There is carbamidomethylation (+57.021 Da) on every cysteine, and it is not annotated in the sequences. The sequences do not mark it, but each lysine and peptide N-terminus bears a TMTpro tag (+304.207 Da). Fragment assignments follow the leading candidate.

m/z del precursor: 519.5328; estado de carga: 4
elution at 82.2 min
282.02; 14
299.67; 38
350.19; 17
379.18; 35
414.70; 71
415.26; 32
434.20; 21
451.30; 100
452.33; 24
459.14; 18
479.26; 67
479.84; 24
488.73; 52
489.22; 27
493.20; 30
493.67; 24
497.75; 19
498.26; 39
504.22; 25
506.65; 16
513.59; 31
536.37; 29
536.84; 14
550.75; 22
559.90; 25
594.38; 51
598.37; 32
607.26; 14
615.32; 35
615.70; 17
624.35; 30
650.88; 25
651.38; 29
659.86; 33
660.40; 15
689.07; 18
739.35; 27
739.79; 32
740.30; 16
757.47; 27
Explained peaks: 451.30: y1+; 598.37: y2+; 299.67: y2++; 350.19: y3++; 559.90: y7++; 624.35: y8++; 659.86: y9++; 594.38: b3+; 757.47: b4+; 479.26: b6++; 607.26: b9++; 689.07: b10++; 739.79: b11++
Peptide: FAAYAEAQGYTFK (confidence 99%)
PTMs: only the fixed ones
Elemental formula: C86[13C]14H145N17[15N]4O26
Precursor mass error: +0.0 ppm
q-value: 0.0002
Source protein: Secreted tripeptidyl aminopeptidase (KY5_2903c, A0A291Q868)
Location: 255-267
Measured neutral mass: 2074.102 Da
Order not fixed by the main ion series: F1-A3, A7-G9

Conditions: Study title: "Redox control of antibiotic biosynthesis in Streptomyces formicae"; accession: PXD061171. Sample species: Streptomyces formicae. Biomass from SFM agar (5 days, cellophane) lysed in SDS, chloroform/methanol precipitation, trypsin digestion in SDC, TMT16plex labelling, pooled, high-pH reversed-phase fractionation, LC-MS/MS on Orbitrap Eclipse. Digestion of the proteins employed trypsin. These are CID spectra acquired on Orbitrap Eclipse. Fragment m/z values are accurate only to about 0.5.